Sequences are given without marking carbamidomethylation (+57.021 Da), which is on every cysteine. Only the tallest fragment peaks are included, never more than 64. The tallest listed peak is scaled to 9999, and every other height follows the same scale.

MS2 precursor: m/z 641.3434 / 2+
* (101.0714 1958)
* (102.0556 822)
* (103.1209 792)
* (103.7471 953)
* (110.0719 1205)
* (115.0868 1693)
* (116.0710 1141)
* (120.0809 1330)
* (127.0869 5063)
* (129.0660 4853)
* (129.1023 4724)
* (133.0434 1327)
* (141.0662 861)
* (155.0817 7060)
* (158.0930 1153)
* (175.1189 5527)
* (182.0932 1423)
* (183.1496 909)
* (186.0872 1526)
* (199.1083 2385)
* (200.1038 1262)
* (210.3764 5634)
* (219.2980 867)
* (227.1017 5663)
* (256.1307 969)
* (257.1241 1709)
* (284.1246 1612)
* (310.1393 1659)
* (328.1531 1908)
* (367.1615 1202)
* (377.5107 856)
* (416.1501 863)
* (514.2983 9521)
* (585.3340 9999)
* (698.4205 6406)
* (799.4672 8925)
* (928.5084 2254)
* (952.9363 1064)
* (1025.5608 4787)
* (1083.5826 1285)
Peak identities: 175.1189 = y1, 514.2983 = y4, 585.3340 = y5, 698.4205 = y6, 799.4672 = y7, 928.5084 = y8, 1025.5608 = y9, 129.0660 = b2, 200.1038 = b3, 257.1241 = b4, 158.0930 = y1-NH3, 182.0932 = b3-H2O, 101.0714 = a2, 127.0869 = GP-CO internal, 155.0817 = GP internal, 186.0872 = GAG internal, 199.1083 = PE-CO internal, 227.1017 = PE internal, 284.1246 = GPE internal, 310.1393 = PET-H2O internal, 328.1531 = PET internal, 102.0556 = E immonium
Sequences that fit:
#1 AGAGPETLAPLER	0.99
Monoisotopic mass: 1280.6725 Da
Precursor mass error: -0.2 ppm
Backbone bonds with an ion: 9 of 12
Order not fixed by the main ion series: A1-G2, P10-E12

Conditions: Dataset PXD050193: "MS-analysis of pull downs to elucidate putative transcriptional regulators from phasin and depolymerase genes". Origin (species): Cupriavidus necator H16. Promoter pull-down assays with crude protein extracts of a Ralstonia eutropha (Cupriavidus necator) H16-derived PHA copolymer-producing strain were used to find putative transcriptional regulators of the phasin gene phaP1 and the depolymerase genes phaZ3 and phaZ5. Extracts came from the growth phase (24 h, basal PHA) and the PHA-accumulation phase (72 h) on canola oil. Recorded for this sample: strain: Re2058/pCB113 (derived from H16); material: promoter pull-down eluate from crude protein extract; medium: mineral salts medium with canola oil and urea; treatment: promoter DNA pull-down. Proteolysis: trypsin. Acquired on Q Exactive HF. Fragments with a clear isotope pattern were recalculated as singly charged ions.